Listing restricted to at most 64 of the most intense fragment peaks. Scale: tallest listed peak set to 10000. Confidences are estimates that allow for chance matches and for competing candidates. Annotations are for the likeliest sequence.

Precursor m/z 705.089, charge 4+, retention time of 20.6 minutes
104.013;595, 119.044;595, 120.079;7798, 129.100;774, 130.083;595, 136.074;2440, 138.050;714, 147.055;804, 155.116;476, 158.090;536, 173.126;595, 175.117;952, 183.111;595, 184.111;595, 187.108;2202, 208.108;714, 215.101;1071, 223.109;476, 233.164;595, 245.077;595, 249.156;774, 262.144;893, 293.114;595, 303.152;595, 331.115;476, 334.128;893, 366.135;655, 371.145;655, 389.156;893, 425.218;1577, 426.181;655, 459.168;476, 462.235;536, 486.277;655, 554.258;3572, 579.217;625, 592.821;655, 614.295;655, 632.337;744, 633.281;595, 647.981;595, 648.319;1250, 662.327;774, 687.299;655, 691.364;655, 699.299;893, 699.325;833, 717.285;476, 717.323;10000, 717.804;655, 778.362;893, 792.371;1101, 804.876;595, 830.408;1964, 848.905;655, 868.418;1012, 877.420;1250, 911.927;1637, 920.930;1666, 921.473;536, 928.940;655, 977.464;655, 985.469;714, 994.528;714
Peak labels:
y1 +R: 175.117
y3 +YS: 425.218
y4 +E: 554.258
y5 +Y: 717.323
y6 +L: 830.408
y7 +F: 977.464
y21(3+): 868.418
b2 +DV: 215.101
b3 +C(+71.04): 389.156
b13(2+): 792.371
b14(2+) +L: 848.905
b15(2+) +G: 877.420
b16(2+) +S: 920.930
b16(3+): 614.295
y1-NH3: 158.090
y5-H2O: 699.299
b3-H2O: 371.145
b16-H2O(2+): 911.927
b17-H2O(2+): 985.469
a2: 187.108
YE internal: 293.114
C(+71.04)K internal: 303.152
KDAF internal: 462.235
immonium F: 120.079
immonium Y: 136.074
Best match: DVC(+71.04)KNYQEAKDAFLGSFLYEYSR 0.65; alternatively anything else 0.35

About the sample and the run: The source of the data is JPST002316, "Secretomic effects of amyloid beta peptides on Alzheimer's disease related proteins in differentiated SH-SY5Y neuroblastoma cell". Source species: Homo sapiens. Sample details: strain: SH-SY5Y; material: culture medium (secretome); differentiation: retinoic acid and BDNF; dose: 100 µg/mL; medium: DMEM with 10% FBS; method: nanoLC ZenoTOF 7600 DDA. The enzyme used for digestion was trypsin. The spectra were recorded with HCD fragmentation.